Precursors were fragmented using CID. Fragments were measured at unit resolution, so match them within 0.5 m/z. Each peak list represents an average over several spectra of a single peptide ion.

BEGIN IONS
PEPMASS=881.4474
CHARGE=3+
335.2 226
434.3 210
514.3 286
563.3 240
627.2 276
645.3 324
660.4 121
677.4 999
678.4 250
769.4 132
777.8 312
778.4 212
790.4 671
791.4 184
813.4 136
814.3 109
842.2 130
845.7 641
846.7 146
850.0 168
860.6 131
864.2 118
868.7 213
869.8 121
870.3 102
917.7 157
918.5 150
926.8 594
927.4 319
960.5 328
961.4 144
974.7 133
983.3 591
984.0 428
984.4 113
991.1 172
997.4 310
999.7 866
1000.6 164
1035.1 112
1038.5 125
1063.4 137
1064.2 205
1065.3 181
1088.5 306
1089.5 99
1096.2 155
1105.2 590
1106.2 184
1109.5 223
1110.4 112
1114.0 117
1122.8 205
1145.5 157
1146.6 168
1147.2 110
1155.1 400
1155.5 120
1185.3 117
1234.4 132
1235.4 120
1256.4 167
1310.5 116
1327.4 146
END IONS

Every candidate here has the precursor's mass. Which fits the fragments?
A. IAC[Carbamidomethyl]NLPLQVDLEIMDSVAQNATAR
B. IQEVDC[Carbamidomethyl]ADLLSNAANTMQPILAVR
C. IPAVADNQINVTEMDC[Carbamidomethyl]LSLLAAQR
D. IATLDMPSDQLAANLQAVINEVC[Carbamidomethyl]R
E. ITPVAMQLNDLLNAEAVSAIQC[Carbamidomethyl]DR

The answer is D.

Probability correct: 0.99
Fragment ions: y_2 (335.2); y_3 (434.3); b_5 (514.3); y_4 (563.3); b_6 (645.3); y_5 (677.4); y_5 isotope (678.4); b_15 2+ (777.8); y_6 (790.4); y_6 isotope (791.4); b_16 2+ (842.2); y_15 2+ (850.0); b_18 2+ (926.8); y_8 (960.5); y_8 isotope (961.4); b_19-H2O 2+ (974.7); b_19 2+ (983.3); y_18 2+ (999.7); y_9 (1088.5); y_9 isotope (1089.5); b_21-H2O 2+ (1096.2); b_21 2+ (1105.2); y_20 2+ (1122.8)